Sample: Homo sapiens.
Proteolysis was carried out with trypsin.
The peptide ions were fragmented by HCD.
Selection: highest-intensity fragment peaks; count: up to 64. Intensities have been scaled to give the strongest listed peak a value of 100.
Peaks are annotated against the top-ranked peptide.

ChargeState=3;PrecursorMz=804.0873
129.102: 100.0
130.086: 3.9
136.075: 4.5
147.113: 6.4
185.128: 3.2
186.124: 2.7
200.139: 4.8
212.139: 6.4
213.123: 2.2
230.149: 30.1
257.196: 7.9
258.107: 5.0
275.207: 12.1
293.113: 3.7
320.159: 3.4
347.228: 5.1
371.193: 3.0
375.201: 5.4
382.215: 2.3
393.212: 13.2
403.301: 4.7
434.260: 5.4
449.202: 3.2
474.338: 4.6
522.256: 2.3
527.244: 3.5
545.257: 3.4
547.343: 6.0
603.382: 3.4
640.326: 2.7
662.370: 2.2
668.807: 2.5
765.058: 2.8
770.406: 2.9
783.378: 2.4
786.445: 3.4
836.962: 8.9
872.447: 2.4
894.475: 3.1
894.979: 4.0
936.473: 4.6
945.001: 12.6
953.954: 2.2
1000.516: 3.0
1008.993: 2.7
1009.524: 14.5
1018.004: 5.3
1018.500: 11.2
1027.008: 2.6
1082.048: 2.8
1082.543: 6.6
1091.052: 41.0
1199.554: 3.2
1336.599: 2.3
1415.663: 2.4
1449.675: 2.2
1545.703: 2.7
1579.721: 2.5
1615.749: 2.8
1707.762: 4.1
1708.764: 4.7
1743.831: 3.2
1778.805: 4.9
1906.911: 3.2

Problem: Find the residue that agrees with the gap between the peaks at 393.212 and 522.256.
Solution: Taking the difference yields 129.044, in agreement with glutamate (E), residue mass 129.043.

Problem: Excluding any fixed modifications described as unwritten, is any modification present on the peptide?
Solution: The answer is no.

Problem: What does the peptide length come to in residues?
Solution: 20 residues in total.

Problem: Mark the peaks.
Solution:
147.113: y1
275.207: y2
403.301: y3
474.338: y4
603.382: y5
836.962: y14^2
894.475: y15^2
945.001: y16^2
1009.524: y17^2
1091.052: y18^2
770.406: y19^3
230.149: b2
393.212: b3
522.256: b4
783.378: b13^2
129.102: y1-H2O
130.086: y1-NH3
257.196: y2-H2O
1000.516: y17-H2O^2
1082.048: y18-H2O^2
1082.543: y18-NH3^2
212.139: b2-H2O
213.123: b2-NH3
375.201: b3-H2O
185.128: int. AI
200.139: int. AK
293.113: int. YE
136.075: immonium Y
894.979: y15^2 iso1

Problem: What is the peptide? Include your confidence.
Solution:
#1 TKYETDAIQRTEELEEAKKK, confident